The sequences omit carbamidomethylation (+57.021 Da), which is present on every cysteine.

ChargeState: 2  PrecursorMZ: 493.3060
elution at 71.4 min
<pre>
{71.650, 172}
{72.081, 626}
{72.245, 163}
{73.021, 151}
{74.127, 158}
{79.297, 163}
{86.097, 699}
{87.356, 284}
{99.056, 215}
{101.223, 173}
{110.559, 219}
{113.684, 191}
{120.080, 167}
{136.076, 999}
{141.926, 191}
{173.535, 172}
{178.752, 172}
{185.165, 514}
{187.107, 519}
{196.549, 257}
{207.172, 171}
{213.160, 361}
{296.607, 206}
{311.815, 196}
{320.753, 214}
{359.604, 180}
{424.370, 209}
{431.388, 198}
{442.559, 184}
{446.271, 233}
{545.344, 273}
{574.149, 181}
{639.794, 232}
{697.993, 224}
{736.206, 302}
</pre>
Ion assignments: imm V 72.081, imm L/I 86.097, a(2) 185.165, b(2) 213.160, y(4) 446.271, y(5) 545.344
Plausible peptides:
1) VLVEVLASR (highly likely, 90%)
Precursor mass error: +0.7 ppm | Intensity explained: 28% | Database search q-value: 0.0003 | Species: Sparus aurata | Neutral mass: 984.597 Da

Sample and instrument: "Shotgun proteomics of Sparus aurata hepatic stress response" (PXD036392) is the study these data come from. In terms of species, the sample is from Sparus aurata. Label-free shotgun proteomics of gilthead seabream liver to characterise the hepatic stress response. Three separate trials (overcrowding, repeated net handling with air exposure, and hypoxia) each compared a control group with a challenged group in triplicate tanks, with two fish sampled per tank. Proteins were subjected to digestion with trypsin. What were the spectra measured on? Q Exactive.